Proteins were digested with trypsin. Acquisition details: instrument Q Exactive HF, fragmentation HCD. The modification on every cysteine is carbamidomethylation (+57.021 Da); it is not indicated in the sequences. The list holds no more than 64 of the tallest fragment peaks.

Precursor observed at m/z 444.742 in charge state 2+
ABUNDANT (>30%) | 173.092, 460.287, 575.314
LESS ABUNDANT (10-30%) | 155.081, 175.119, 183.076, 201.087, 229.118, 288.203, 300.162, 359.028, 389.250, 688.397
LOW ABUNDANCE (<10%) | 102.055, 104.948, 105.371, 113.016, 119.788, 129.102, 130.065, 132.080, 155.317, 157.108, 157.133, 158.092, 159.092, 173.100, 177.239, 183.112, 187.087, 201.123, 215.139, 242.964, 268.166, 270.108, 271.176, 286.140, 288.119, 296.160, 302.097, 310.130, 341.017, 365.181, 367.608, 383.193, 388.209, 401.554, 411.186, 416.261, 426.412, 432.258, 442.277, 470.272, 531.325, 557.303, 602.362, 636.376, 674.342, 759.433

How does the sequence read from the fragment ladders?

A precursor at m/z 444.742 with charge 2+ means a neutral mass of 887.469 Da.

Reading the y ions from the C-terminus, with water plus a proton (19.018) as the start:
y1 175.119: +156.101 = R
y2 288.203: +113.084 = L/I
y3 389.250: +101.047 = T
y4 460.287: +71.037 = A
y5 575.314: +115.027 = D
y6 688.397: +113.083 = L/I
y7 759.433: +71.036 = A
Mass difference, last y ion to MH+: 129.04 = E

The peptide in the match is EALDATLR, at 887.471 Da by calculation. The ladders do not distinguish L from I.

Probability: 0.99
Fragment matches: a1 102.055, y1-H2O 157.108, y1-NH3 158.092, a2 173.092, y1 175.119, b2-H2O 183.076, b2 201.087, internal LD-CO 201.123, internal TL 215.139, internal LD 229.118, internal DAT-H2O 270.108, y2-NH3 271.176, internal DAT 288.119, y2 288.203, b3-H2O 296.160, y3 389.250, b4-H2O 411.186, y4-H2O 442.277, y4 460.287, y5-H2O 557.303, y5 575.314, y6 688.397, y7 759.433